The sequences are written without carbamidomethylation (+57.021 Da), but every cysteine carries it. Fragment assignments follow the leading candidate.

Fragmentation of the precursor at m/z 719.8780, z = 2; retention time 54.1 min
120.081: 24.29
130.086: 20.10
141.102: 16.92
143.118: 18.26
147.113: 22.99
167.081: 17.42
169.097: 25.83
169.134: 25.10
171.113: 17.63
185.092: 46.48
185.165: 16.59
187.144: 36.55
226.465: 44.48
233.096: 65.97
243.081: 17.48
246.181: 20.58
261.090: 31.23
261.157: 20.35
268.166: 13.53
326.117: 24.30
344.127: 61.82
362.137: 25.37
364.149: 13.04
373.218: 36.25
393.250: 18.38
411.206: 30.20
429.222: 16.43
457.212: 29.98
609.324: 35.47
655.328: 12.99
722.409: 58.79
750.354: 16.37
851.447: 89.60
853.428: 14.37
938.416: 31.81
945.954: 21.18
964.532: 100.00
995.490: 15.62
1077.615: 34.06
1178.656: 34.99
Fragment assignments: 147.113 -> y1 | 246.181 -> y2 | 393.250 -> y3 | 609.324 -> y5 | 722.409 -> y6 | 851.447 -> y7 | 964.532 -> y8 | 1077.615 -> y9 | 1178.656 -> y10 | 261.090 -> b2 | 362.137 -> b3 | 130.086 -> y1-NH3 | 243.081 -> b2-H2O | 344.127 -> b3-H2O | 457.212 -> b4-H2O | 233.096 -> a2 | 364.149 -> int(SEF) | 120.081 -> imm. F
Proposed peptide: EMTLLELSEFVK
Estimated confidence: 0.99
Formula: C65H107N13O21S; Monoisotopic mass: 1437.7425 Da; Explained intensity: 58%; Bonds covered: 9 of 11; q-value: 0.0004

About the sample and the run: Recorded for this sample: organism: Mycobacterium smegmatis; material: cell lysate immunoprecipitate; treatment: anti-FLAG pull-down; time: 12 h growth. The proteins underwent trypsin digestion. Setup: orbitrap, HCD.